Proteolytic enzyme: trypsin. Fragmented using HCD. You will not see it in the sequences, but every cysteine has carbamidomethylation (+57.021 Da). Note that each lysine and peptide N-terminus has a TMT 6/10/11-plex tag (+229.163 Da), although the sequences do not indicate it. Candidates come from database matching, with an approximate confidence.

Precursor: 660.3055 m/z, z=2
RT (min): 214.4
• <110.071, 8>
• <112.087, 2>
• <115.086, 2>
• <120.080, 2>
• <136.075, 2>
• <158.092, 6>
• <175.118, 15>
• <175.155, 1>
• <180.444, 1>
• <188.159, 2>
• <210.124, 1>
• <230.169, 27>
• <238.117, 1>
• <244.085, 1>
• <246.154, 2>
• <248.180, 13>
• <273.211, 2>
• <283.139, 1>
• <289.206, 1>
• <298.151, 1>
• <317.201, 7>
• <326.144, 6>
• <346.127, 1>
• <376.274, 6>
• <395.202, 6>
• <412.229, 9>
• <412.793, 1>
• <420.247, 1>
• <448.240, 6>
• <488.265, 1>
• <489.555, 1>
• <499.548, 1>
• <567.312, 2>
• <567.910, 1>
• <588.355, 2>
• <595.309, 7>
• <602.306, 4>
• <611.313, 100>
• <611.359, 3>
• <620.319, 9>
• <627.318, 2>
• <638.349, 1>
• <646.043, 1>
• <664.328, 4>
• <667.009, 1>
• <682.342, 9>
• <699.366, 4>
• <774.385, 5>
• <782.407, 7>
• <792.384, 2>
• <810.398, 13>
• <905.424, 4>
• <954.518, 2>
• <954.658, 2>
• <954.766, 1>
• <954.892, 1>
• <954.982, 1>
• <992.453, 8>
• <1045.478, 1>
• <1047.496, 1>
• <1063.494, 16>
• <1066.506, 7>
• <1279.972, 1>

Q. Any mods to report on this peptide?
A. Yes, modified as follows: phosphorylation on S7.

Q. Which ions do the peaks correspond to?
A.
175.118  y1
246.154  y2
317.201  b1
448.240  b2
595.309  b3
682.342  b4
810.398  b5
158.092  y1-NH3
412.229  y4-H3PO4
627.318  y6-H3PO4
774.385  y7-H3PO4
905.424  y8-H3PO4
664.328  b4-H2O
792.384  b5-H2O
289.206  a1
420.247  a2
567.312  a3
782.407  a5
611.313  parent-H3PO4^2
112.087  immonium R-NH3
120.080  immonium F
230.169  intact tag

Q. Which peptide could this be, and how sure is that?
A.
- SMFSQPS[Phospho]AR (prob. 99%)

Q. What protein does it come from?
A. Uncharacterized protein (CHLRE_17g740261v5, A0A2K3CRP4), residues 43 to 51.

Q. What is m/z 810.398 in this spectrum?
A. What appears at m/z 810.398 is b5, namely the first 5 residues (SMFSQ), charge 1+.